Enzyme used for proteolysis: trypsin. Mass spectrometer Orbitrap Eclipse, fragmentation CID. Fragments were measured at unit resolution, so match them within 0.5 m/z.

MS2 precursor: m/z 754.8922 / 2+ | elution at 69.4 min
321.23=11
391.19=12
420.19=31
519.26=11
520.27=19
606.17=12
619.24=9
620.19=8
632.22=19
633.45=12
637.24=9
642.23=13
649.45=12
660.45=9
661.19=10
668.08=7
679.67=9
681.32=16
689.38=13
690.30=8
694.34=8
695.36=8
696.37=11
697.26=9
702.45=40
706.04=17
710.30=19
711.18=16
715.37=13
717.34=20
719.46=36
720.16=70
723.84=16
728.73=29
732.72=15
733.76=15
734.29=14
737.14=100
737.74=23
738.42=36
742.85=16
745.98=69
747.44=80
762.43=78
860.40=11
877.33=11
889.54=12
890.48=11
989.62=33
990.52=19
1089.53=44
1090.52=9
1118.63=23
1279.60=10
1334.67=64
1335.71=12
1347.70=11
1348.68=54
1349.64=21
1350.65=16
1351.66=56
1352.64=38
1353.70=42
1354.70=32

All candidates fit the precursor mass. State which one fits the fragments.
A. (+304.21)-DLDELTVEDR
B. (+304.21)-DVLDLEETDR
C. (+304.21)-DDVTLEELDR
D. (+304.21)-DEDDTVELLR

Option B.

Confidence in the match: firm
Assigned peaks:
y3+ 391.19
b1+ 420.19
b2+ 519.26
y4+ 520.27
b9++ 668.08
a4+ 719.46
precursor-H2O++ 745.98
b4+ 747.44
y6+ 762.43
y7-NH3+ or b5+ 860.40
y7+ 877.33
b6+ 989.62
y8+ 990.52
y9+ 1089.53
y9+ 13C 1090.52
b7+ 1118.63
b9+ 1334.67
b9+ 13C 1335.71